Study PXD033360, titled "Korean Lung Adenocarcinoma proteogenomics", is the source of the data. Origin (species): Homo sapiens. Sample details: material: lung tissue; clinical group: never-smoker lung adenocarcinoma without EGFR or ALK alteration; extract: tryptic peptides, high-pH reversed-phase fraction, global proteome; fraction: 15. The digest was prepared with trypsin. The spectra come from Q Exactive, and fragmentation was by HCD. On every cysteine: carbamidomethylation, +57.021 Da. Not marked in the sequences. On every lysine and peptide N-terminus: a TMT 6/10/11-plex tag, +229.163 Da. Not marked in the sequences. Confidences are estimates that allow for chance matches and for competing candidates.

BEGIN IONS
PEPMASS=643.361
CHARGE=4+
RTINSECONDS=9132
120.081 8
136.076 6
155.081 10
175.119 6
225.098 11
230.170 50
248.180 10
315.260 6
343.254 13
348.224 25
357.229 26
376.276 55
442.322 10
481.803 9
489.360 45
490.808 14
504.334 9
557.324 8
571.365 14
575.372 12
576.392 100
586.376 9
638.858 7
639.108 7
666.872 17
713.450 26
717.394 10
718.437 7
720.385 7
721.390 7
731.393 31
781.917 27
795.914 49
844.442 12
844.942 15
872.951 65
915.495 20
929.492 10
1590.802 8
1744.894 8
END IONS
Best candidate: LVEFTREVEEEPGIHSLK (confidence 0.99)
Modified residues: only the fixed ones
Elemental formula: C110[13C]8H190N26[15N]2O35
Calculated mass: 2569.4157 Da
Share of listed intensity explained: 82%
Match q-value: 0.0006
Protein match: Hypoxia up-regulated protein 1 (HYOU1, Q9Y4L1)
Position in protein: 446-463
Taxon: Homo sapiens
Measured neutral mass: 2569.415 Da
Termini: one end was not made by the enzyme
Order taken from the database: T5-E9
Annotated peaks: y3 = 576.392, b13^2 = 872.951, y1 = 376.276, tag ion = 230.170, b11^2 = 795.914, y2 = 489.360, b10^2 = 731.393, y4^2 = 357.229, y4 = 713.450, y4-H2O^2 = 348.224, b9^2 = 666.872, b12^2 isotope = 844.942, y7^2 = 490.808, b3 = 571.365, b1 = 343.254, b12^2 = 844.442, internal HS = 225.098, b14^2 = 929.492, internal PG = 155.081, b2 = 442.322, y7-H2O^2 = 481.803, F immonium = 120.081, b13 = 1744.894, b4 = 718.437, prec-NH3^4 = 639.108, prec-H2O^4 = 638.858, a1 = 315.260